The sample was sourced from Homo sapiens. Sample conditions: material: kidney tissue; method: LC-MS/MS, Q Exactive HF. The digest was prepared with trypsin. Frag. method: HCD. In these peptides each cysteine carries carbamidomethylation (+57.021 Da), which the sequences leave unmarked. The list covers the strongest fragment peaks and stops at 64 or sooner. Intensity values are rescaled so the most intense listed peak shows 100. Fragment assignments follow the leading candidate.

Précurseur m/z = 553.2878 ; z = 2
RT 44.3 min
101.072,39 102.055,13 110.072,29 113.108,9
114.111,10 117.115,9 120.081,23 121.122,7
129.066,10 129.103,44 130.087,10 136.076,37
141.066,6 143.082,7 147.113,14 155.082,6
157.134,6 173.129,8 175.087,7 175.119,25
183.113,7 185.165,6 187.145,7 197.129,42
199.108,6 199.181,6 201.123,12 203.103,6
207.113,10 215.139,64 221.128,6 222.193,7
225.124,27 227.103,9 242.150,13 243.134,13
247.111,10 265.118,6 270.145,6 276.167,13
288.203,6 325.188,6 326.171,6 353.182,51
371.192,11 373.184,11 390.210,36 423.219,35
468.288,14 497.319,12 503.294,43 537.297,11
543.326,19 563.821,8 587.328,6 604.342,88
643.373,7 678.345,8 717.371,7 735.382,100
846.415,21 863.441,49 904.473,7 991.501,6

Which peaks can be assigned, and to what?
101.072,Imm-Q
102.055,a1
175.119,y1
215.139,a2
225.124,b2-H2O
242.150,internal LQ
243.134,b2
276.167,y2
353.182,b3-H2O
371.192,b3
373.184,y3-NH3
390.210,y3
423.219,y7-H2O++
503.294,y4
604.342,y5
717.371,y6-H2O
735.382,y6
846.415,y7-NH3
863.441,y7

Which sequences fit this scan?
ELQMTLNTR
Confidence: 99%

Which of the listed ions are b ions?
b2 and b3.